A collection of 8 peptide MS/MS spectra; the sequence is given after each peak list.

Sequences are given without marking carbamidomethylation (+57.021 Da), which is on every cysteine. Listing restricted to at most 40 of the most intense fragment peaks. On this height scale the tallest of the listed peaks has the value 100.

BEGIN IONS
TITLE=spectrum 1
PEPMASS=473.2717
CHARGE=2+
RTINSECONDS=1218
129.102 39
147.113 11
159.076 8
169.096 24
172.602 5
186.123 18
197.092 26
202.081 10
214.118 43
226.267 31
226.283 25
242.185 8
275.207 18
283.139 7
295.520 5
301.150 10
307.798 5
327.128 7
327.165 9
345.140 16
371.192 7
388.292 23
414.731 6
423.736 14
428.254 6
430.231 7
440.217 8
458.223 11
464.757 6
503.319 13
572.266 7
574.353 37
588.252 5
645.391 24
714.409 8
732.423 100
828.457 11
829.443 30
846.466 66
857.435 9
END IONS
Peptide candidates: {"VNSAADLKK": 0.99}
Fragment assignments:
147.11	y1
275.21	y2
388.29	y3
503.32	y4
574.35	y5
645.39	y6
732.42	y7
846.47	y8
423.74	y8++
214.12	b2
301.15	b3
129.10	y1-H2O
714.41	y7-H2O
828.46	y8-H2O
829.44	y8-NH3
414.73	y8-H2O++
197.09	b2-NH3
283.14	b3-H2O
186.12	a2
464.76	parent-NH3++
159.08	internal-SA
202.08	internal-NS
242.19	internal-LK
345.14	internal-SAAD
371.19	internal-AADL

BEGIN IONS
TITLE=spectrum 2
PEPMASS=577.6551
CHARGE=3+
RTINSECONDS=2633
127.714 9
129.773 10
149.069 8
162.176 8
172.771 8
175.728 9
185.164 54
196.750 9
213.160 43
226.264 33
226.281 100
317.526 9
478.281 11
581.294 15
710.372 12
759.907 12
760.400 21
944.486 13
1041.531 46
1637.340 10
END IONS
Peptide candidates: {"VLVLQHPGQINQQEK": 0.90}
Fragment assignments:
944.49	y8
1041.53	y9
710.37	y12++
759.91	y13++
213.16	b2
581.29	y10-NH3++
185.16	a2
478.28	internal-VLQH

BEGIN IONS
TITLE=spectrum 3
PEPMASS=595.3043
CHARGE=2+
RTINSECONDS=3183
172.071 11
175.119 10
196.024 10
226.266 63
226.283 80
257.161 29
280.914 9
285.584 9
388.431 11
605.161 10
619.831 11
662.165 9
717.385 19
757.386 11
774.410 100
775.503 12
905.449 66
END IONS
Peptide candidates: {"GGGLMGQTEAIR": 0.90}
Fragment assignments:
175.12	y1
717.39	y6
774.41	y7
905.45	y8
172.07	b3
757.39	y7-NH3

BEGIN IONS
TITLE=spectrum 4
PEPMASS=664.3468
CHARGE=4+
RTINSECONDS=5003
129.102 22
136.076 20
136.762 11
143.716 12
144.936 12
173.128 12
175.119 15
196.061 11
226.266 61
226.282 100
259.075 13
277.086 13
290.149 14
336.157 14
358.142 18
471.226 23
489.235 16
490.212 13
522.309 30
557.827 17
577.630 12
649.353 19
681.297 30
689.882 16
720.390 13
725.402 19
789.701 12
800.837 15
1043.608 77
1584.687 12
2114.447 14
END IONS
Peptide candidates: {"EM(+15.99)VLVSDSQTVATYAPLLAHHISR": 0.90}
Fragment assignments:
175.12	y1
649.35	y5
720.39	y6
1043.61	y9
522.31	y9++
557.83	y10++
689.88	y12++
725.40	y13++
277.09	b2
489.24	b4
259.08	b2-H2O
358.14	b3-H2O
471.23	b4-H2O
336.16	internal-ATY
136.08	immonium Y

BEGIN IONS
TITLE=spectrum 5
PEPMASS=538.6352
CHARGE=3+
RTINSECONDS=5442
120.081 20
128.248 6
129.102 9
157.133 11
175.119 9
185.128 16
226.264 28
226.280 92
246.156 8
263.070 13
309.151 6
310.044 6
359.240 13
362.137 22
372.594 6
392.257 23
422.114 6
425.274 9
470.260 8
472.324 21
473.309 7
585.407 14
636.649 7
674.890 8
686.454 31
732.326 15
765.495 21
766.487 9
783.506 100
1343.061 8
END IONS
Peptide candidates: {"LAADVM(+15.99)DVPTLIIAR": 0.99}
Fragment assignments:
175.12	y1
246.16	y2
359.24	y3
472.32	y4
585.41	y5
686.45	y6
783.51	y7
392.26	y7++
185.13	b2
470.26	b5
732.33	b7
765.50	y7-H2O
766.49	y7-NH3
157.13	a2
263.07	internal-M(+15.99)D
362.14	internal-DVM(+15.99)
425.27	internal-PTLI

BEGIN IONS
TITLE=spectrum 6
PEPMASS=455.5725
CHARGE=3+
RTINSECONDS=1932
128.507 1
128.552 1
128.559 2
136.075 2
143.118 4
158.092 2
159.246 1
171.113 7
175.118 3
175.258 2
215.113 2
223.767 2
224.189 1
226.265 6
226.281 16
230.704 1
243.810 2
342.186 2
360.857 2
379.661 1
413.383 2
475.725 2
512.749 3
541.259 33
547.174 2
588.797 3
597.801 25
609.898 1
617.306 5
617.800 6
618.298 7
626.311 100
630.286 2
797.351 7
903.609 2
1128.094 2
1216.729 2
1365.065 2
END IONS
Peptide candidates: {"LGGIHGSGERPER": 0.85}
Fragment assignments:
175.12	y1
512.75	y9++
597.80	y11++
626.31	y12++
171.11	b2
158.09	y1-NH3
588.80	y11-H2O++
617.31	y12-H2O++
617.80	y12-NH3++
143.12	a2
618.30	y12-NH3++ isotope

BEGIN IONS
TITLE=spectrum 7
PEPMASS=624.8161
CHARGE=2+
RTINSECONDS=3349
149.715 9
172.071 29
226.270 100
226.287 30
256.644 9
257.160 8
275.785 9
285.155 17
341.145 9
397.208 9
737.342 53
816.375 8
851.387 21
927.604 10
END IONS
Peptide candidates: {"GNLLNPGADSYK": 0.90}
Fragment assignments:
397.21	y3
737.34	y7
851.39	y8
172.07	b2
285.16	b3
257.16	a3
341.15	internal-PGAD

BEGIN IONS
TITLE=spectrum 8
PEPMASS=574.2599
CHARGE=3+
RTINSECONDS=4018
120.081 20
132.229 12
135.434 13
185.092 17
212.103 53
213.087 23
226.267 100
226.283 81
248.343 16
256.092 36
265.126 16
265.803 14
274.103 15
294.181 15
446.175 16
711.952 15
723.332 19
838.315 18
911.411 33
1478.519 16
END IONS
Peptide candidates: {"DGTLPNPDSTDNAEFK": 0.90}
Fragment assignments:
294.18	y2
723.33	y6
911.41	y8
274.10	b3
256.09	b3-H2O
120.08	immonium F

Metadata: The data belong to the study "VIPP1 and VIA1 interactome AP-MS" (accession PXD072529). The study covers Synechocystis sp. PCC 6803 and Chlamydomonas reinhardtii. Conditions of this sample: extract: co-immunoprecipitation eluate, in-gel trypsin digest. Proteolytic enzyme: trypsin. MS2 fragmentation method: HCD.